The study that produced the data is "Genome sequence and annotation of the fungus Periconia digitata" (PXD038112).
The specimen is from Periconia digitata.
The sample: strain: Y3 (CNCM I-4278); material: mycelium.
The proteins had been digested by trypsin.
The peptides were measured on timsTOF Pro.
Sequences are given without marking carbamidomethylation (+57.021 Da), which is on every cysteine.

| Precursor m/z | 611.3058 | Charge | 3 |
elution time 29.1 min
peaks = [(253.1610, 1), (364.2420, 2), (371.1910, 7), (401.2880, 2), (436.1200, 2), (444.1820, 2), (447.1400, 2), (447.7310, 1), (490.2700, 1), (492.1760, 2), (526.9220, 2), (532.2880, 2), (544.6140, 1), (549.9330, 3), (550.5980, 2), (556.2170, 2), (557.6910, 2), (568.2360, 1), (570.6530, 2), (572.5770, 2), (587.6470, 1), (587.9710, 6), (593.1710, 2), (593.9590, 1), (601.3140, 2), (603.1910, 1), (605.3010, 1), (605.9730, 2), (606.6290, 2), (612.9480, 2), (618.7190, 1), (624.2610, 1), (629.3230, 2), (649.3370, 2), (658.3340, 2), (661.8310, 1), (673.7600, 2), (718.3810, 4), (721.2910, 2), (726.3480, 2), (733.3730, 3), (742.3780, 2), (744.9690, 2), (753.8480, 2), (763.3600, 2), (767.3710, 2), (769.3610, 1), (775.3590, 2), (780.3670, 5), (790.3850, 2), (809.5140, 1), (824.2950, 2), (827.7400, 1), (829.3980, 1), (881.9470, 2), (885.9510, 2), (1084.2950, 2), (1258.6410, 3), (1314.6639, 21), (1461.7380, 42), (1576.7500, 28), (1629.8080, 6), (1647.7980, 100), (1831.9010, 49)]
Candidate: ALADFGGHYMRPDLIR
Match probability: 99%
Mods: none
Formula: C82H126N24O22S
Calculated monoisotopic mass: 1830.9199 Da
Species: Periconia digitata
Neutral mass: 1830.896 Da
Fragment ions:
401.2880  y3
532.2880  y8++
629.3230  y10++
1314.6639  y11
1461.7380  y12
1576.7500  y13
1647.7980  y14
371.1910  b4
769.3610  b8
829.3980  b15++
780.3670  y13-NH3++
1629.8080  y14-H2O
605.3010  prec-H2O+++